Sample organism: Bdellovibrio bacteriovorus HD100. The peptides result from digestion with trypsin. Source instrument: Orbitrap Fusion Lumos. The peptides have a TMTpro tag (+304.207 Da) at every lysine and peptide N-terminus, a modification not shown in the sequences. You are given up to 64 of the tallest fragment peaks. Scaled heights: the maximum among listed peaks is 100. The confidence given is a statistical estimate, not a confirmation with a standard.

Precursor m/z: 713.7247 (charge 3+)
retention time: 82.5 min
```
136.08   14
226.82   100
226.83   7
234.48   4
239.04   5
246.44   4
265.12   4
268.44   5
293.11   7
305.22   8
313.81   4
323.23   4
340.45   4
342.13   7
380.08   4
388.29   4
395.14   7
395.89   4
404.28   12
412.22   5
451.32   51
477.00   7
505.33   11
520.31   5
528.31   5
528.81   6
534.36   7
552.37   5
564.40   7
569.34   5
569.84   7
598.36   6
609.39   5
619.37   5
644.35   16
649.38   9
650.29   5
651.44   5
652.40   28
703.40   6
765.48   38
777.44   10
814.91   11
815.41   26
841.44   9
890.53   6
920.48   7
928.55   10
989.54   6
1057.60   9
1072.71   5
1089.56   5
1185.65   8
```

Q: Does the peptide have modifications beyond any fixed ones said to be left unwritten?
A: Yes. What should be reported: oxidation on M11.

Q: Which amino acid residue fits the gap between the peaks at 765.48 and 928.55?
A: A gap of 163.07 fits tyrosine (Y), residue mass 163.06.

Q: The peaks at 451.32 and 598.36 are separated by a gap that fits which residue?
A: A residue mass of 147.04, that of methionine (M) with oxidation, matches the observed gap of 147.04.

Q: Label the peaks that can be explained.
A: 451.32 -> y1 +K | 598.36 -> y2 +M[Oxidation] | 841.44 -> y4 +QD | 404.28 -> b1 +V | 505.33 -> b2 +T | 652.40 -> b3 +F | 765.48 -> b4 +I | 928.55 -> b5 +Y | 1057.60 -> b6 +E | 1185.65 -> b7 +Q | 534.36 -> y2-64 | 649.38 -> y3-64 | 777.44 -> y4-64 | 412.22 -> y4-18(2+) | 890.53 -> y5-64 | 136.08 -> imm. Y | 305.22 -> cleaved tag

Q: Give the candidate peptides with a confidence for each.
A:
1. VTFIYEQIQDM[Oxidation]K	almost certain

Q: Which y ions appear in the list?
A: y1, y2 and y4.